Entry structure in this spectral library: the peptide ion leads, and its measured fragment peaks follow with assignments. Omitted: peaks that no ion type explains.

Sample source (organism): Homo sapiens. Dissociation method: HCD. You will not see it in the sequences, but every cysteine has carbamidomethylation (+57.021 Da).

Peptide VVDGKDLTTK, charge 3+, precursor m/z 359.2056
(84.08 42.4) "immonium K-NH3"
(86.10 65.6) "immonium L/I"
(129.10 75.0) "y1-H2O+"
(130.09 20.1) "y1-NH3+"
(147.11 40.6) "y1+"
(171.15 93.0) "a2+"
(199.14 22.5) "b2+"
(248.16 12.9) "y2+"
(349.21 9.8) "y3+"
(381.72 55.3) "y7++"
(430.23 10.8) "y8-H2O++"
(430.73 10.1) "y8-NH3++"
(439.24 100.0) "y8++"
(488.77 53.4) "y9++"
(577.32 28.5) "y5+"
(762.44 17.4) "y7+"
(877.46 14.9) "y8+"
Reliability: 0.99

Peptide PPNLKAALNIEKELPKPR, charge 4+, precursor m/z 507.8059
(175.12 21.9) "y1+"
(200.14 7.8) "internal-KA"
(212.10 15.6) "internal-PN"
(228.13 7.9) "internal-NL"
(249.16 23.3) "y4++"
(272.17 31.8) "y2+"
(305.71 7.7) "y5++"
(497.32 100.0) "y4+"
(498.79 15.4) "y8++"
(503.55 17.2) "parent-NH3++++"
(503.80 24.2) "parent-NH3++++ iso1"
(550.33 8.7) "b5+"
(610.40 22.3) "y5+"
(612.36 45.4) "y10++"
(644.39 40.9) "y17+++"
(644.72 56.0) "y17+++ iso1"
(709.90 15.9) "b13++"
(710.40 19.1) "b13++ iso1"
(739.45 25.8) "y6+"
(867.54 14.7) "y7+"
(996.58 15.5) "y8+"
Reliability: 0.99

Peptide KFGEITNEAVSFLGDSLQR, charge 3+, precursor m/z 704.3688
(175.12 8.2) "y1+"
(201.12 3.5) "internal-SL"
(207.11 8.3) "internal-SF-CO"
(233.17 5.0) "internal-FL-CO"
(235.11 8.1) "internal-SF"
(244.09 3.6) "internal-NE"
(261.16 3.0) "internal-FL"
(303.18 4.5) "y2+"
(315.13 3.1) "internal-NEA"
(394.72 3.2) "y7++"
(416.26 3.2) "y3+"
(460.23 7.6) "b8++"
(462.24 3.4) "b4+"
(495.75 7.4) "b9++"
(503.29 18.2) "y4+"
(545.28 3.6) "b10++"
(575.32 6.3) "b5+"
(579.79 5.8) "b11-H2O++"
(618.32 15.1) "y5+"
(675.34 100.0) "y6+"
(788.43 40.6) "y7+"
(790.42 6.8) "b7+"
(919.45 15.7) "b8+"
(935.50 16.9) "y8+"
(973.47 2.8) "b9-NH3+"
(990.49 27.0) "b9+"
(1022.53 36.2) "y9+"
(1089.56 12.4) "b10+"
(1121.60 7.5) "y10+"
(1158.58 14.4) "b11-H2O+"
(1176.60 9.7) "b11+"
(1323.67 9.6) "b12+"
Reliability: 0.99

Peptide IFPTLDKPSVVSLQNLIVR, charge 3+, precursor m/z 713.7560
(173.13 22.2) "internal-SL-CO"
(175.12 13.6) "y1+"
(199.11 11.2) "internal-PT"
(201.12 13.0) "internal-SL"
(233.17 74.2) "a2+"
(261.16 12.1) "b2+"
(427.22 22.5) "internal-PTLD"
(555.32 34.9) "internal-PTLDK"
(614.40 48.9) "y5+"
(725.43 10.2) "y6-NH3+"
(726.95 11.8) "y13++"
(742.45 67.6) "y6+"
(855.55 20.3) "y7+"
(891.53 12.4) "y16++"
(940.05 57.4) "y17++"
(940.56 90.6) "y17++ iso1"
(942.58 64.4) "y8+"
(1041.64 26.8) "y9+"
(1324.80 100.0) "y12+"
Reliability: 0.99

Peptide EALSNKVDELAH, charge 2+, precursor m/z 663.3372
(110.07 29.4) "immonium H"
(156.08 100.0) "y1+"
(173.09 7.9) "a2+"
(183.08 6.7) "b2-H2O+"
(201.09 24.5) "b2+"
(209.10 5.2) "y2-H2O+"
(227.11 25.4) "y2+"
(296.16 4.4) "b3-H2O+"
(314.17 5.1) "b3+"
(340.20 6.7) "y3+"
(463.24 4.5) "y8++"
(469.24 7.4) "y4+"
(506.76 12.8) "y9++"
(563.30 15.5) "y10++"
(584.27 13.9) "y5+"
(598.82 8.9) "y11++"
(654.33 35.6) "parent-H2O++"
(683.33 18.1) "y6+"
(724.40 4.6) "b7-H2O+"
(742.40 6.4) "b7+"
(811.43 10.9) "y7+"
(857.44 10.3) "b8+"
(925.47 9.7) "y8+"
(986.47 5.2) "b9+"
(1012.50 23.2) "y9+"
(1099.57 3.8) "b10+"
(1125.59 6.0) "y10+"
(1152.59 6.3) "b11-H2O+"
(1153.58 6.5) "b11-NH3+"
(1170.60 11.9) "b11+"
Reliability: 0.99